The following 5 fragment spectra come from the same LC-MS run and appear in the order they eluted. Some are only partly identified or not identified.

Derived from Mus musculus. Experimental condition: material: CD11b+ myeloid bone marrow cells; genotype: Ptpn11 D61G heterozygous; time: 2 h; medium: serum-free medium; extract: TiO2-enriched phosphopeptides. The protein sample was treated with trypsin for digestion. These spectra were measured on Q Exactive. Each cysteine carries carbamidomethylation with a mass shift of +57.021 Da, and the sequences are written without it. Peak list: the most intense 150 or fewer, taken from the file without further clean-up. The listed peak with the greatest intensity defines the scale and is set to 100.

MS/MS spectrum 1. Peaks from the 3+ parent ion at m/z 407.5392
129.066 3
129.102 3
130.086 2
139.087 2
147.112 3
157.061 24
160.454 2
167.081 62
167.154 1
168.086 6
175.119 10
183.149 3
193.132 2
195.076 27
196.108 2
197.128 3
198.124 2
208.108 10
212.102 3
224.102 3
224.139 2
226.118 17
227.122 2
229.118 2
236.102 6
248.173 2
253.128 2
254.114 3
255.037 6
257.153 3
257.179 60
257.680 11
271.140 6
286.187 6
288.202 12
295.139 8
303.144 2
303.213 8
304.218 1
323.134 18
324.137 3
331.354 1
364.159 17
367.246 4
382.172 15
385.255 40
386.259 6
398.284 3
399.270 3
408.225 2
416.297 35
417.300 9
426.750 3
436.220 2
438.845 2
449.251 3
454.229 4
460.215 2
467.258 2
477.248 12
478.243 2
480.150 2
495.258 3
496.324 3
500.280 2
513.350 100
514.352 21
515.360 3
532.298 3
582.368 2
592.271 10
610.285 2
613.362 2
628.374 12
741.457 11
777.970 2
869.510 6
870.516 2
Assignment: S(+79.97)SPQLDPLRK
Estimated probability: 55%
Could also be: SS(+79.97)PQLDPLRK (prob. 45%)
Assigned peaks for the first candidate: 129.10 [y1-H2O+], 130.09 [y1-NH3+], 147.11 [y1+], 157.06 [b2-H3PO4+], 198.12 [int. PQ-CO], 226.12 [int. PQ], 227.12 [int. PQ isotope], 229.12 [int. LD], 254.11 [b3-H3PO4+], 255.04 [b2+], 257.18 [y4++], 257.68 [y4++ isotope], 286.19 [y2-NH3+], 303.21 [y2+], 304.22 [y2+ isotope], 367.25 [int. PLR], 382.17 [b4-H3PO4+], 398.28 [y3-H2O+], 399.27 [y3-NH3+], 416.30 [y3+], 417.30 [y3+ isotope], 426.75 [y7-NH3++], 454.23 [int. PQLD], 480.15 [b4+], 495.26 [b5-H3PO4+], 496.32 [y4-NH3+], 513.35 [y4+], 514.35 [y4+ isotope], 610.29 [b6-H3PO4+], 628.37 [y5+], 741.46 [y6+]

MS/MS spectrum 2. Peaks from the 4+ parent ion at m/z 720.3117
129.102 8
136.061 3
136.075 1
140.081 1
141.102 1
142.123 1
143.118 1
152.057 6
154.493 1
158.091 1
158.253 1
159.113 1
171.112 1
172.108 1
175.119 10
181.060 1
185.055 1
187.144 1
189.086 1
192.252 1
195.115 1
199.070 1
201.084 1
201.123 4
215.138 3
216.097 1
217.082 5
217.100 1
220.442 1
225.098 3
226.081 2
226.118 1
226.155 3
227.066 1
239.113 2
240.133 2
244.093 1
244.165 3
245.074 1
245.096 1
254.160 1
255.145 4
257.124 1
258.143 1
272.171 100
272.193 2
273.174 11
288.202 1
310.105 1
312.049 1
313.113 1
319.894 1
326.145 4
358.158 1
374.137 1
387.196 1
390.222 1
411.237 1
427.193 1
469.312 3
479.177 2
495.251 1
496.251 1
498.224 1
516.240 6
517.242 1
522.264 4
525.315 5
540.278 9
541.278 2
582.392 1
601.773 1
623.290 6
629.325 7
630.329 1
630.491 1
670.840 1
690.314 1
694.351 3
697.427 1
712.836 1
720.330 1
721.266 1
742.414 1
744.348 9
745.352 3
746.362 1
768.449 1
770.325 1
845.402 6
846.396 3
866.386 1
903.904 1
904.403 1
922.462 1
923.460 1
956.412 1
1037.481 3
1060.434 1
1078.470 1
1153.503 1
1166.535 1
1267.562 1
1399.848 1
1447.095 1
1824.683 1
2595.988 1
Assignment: LTSHTPGLDDEKEAS(+79.97)ENETDIEDPR
Estimated probability: 90%
Assigned peaks: 143.12 [int. GL-CO], 158.09 [y1-NH3+], 171.11 [int. GL], 175.12 [y1+], 187.14 [a2+], 189.09 [int. TS], 199.07 [int. TD-H2O], 215.14 [b2+], 216.10 [int. EN-CO], 217.08 [int. TD], 225.10 [int. SH], 226.08 [int. EN-H2O], 227.07 [int. DE-H2O], 239.11 [int. HT], 240.13 [int. EK-H2O], 244.09 [int. EN], 245.07 [int. DE], 254.16 [y2-H2O+], 255.15 [y2-NH3+], 258.14 [int. EK], 272.17 [y2+], 273.17 [y2+ isotope], 326.15 [int. TSH], 358.16 [int. DIE], 387.20 [y3+], 427.19 [int. TSHT], 498.22 [y4-H2O+], 516.24 [y4+], 517.24 [y4+ isotope], 522.26 [b5-H2O+], 540.28 [b5+], 541.28 [b5+ isotope], 629.33 [y5+], 630.33 [y5+ isotope], 694.35 [b7+], 744.35 [y6+], 745.35 [y6+ isotope], 746.36 [y6+ 2nd isotope], 845.40 [y7+], 903.90 [b17-H3PO4++], 904.40 [b17-H3PO4++ isotope], 922.46 [b9+], 923.46 [b9+ isotope], 1037.48 [b10+], 1166.54 [b11+], 1824.68 [y15-NH3+]

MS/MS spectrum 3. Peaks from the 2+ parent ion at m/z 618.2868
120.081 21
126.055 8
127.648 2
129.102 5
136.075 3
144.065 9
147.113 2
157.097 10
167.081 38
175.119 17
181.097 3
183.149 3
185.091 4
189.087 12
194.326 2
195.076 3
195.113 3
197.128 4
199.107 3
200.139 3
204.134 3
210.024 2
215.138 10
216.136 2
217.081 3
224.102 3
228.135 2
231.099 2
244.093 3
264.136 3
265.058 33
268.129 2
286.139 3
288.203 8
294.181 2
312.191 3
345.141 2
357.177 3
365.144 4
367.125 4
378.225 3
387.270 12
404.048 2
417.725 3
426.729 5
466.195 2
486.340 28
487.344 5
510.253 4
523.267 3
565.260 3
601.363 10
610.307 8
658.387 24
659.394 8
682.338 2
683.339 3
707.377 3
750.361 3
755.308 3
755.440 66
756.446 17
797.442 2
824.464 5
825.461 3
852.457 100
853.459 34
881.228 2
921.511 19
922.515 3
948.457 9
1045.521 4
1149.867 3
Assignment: DTPS(+79.97)PGDVVLR
Estimated probability: 99%
Assigned peaks: 175.12 [y1+], 189.09 [a2+], 217.08 [b2+], 286.14 [a3+], 288.20 [y2+], 378.23 [y7++], 387.27 [y3+], 486.34 [y4+], 487.34 [y4+ isotope], 510.25 [y9++], 601.36 [y5+], 658.39 [y6+], 659.39 [y6+ isotope], 755.44 [y7+], 756.45 [y7+ isotope], 824.46 [y8-H3PO4+], 825.46 [y8-H3PO4+ isotope], 921.51 [y9-H3PO4+], 922.52 [y9-H3PO4+ isotope]

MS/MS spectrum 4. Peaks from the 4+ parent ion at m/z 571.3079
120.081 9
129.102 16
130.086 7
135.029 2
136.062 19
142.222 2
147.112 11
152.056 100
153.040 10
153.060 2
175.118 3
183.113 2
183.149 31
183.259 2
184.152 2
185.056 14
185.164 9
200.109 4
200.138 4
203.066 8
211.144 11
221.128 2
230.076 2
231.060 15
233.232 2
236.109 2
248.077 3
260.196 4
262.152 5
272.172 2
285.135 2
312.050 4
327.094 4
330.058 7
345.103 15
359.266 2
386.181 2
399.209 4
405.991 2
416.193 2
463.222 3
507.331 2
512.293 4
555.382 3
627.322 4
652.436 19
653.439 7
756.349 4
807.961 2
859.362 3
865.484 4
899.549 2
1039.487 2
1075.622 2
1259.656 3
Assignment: DDNLPLTEAVRPKT(+79.97)PPVVIK
Estimated probability: 70%
Could also be: DDNLPLT(+79.97)EAVRPKTPPVVIK (prob. 20%)
Assigned peaks for the first candidate: 129.10 [y1-H2O+], 130.09 [y1-NH3+], 147.11 [y1+], 203.07 [a2+], 231.06 [b2+], 260.20 [y2+], 327.09 [b3-H2O+], 345.10 [b3+], 359.27 [y3+], 555.38 [y5+], 652.44 [y6+], 653.44 [y6+ isotope], 807.96 [y14++]

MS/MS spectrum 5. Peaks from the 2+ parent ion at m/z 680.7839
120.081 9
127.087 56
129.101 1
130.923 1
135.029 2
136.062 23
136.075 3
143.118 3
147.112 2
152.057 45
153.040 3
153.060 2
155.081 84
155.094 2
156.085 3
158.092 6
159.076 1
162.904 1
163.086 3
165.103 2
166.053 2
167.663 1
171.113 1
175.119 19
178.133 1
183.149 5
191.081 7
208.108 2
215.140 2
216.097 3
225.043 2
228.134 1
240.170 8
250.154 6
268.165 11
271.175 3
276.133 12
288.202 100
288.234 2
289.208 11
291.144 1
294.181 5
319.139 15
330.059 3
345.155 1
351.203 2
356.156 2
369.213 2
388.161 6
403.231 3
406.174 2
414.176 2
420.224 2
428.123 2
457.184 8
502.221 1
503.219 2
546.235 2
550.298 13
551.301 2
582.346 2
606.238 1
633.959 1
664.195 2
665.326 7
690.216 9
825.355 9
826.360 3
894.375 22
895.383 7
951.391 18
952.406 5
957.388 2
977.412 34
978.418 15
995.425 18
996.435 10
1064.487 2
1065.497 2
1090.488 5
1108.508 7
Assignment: GPLTS(+79.97)CDFDLR
Estimated probability: 99%
Assigned peaks: 120.08 [imm. F], 127.09 [a2+], 155.08 [b2+], 156.09 [b2+ isotope], 158.09 [y1-NH3+], 175.12 [y1+], 215.14 [int. LT], 240.17 [a3+], 250.15 [b3-H2O+], 268.17 [b3+], 271.18 [y2-NH3+], 288.20 [y2+], 289.21 [y2+ isotope], 351.20 [b4-H2O+], 369.21 [b4+], 403.23 [y3+], 550.30 [y4+], 551.30 [y4+ isotope], 665.33 [y5+], 825.36 [y6+], 826.36 [y6+ isotope], 894.38 [y7-H3PO4+], 895.38 [y7-H3PO4+ isotope], 995.43 [y8-H3PO4+], 996.44 [y8-H3PO4+ isotope], 1108.51 [y9-H3PO4+]